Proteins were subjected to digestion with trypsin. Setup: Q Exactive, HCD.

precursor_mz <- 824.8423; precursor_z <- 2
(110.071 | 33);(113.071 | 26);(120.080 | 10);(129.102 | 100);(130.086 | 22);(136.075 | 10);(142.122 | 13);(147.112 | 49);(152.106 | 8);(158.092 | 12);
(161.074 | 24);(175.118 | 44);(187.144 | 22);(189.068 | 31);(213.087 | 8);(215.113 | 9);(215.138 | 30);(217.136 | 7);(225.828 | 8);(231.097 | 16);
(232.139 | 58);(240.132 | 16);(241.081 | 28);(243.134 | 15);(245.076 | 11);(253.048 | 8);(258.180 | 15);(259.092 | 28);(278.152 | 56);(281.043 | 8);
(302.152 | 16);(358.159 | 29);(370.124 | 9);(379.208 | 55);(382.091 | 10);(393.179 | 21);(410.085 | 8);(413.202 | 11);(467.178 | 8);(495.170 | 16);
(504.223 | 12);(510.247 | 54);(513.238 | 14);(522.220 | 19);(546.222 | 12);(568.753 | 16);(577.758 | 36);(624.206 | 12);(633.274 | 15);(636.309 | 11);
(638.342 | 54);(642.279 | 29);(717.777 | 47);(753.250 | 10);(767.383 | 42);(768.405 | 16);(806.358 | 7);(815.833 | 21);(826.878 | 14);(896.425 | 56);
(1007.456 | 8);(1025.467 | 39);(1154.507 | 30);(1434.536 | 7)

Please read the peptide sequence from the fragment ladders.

Precursor m/z 824.8423, charge 2+, neutral mass 1647.670 Da.

Here is the y series, read from the C-terminus and starting from water plus a proton (19.018):
y1 175.118: +156.100 = R
y2 232.139: +57.021 = G
y3 379.208: +147.069 = F
y4 510.247: +131.039 = M
y5 638.342: +128.095 = K
y6 767.383: +129.041 = E
y7 896.425: +129.042 = E
y8 1025.467: +129.042 = E
y9 1154.507: +129.040 = E
y? 1434.536: +280.029 = an unresolved gap
Gap between the last y ion and the whole peptide (MH+): 214.14 = a gap consistent with L/I + T

The b series goes from the N-terminus, and its starting value is a proton (1.007):
b2 215.138: +214.131 = a gap consistent with L/I + T
b? 495.170: +280.032 = an unresolved gap

These steps get as far as (214.131 Da)(280.032 Da)EEEEKMFGR, leaving the gaps open.

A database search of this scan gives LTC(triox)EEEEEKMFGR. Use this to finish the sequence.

214.131: LT, 214.132 by calculation
280.032: C(triox)E, 280.037 by calculation
Whole peptide: calculated 1647.676 Da, measured 1647.670.

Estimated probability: 0.90
Labelled peaks: imm. F 120.080; y1-NH3 158.092; y1 175.118; a2 187.144; y2-NH3 215.113; b2 215.138; int. EE-CO 231.097; y2 232.139; int. EE-H2O 241.081; int. TC(triox) 253.048; int. EE 259.092; int. C(triox)E 281.043; y3 379.208; int. TC(triox)E 382.091; int. C(triox)EE 410.085; a4 467.178; b4 495.170; y4 510.247; y8++ 513.238; y9-H2O++ 568.753; y9++ 577.758; y10-H2O++ 633.274; y5 638.342; y10++ 642.279; y11++ 717.777; y6 767.383; precursor-H2O++ 815.833; y7 896.425; y8-H2O 1007.456; y8 1025.467; y9 1154.507; y11 1434.536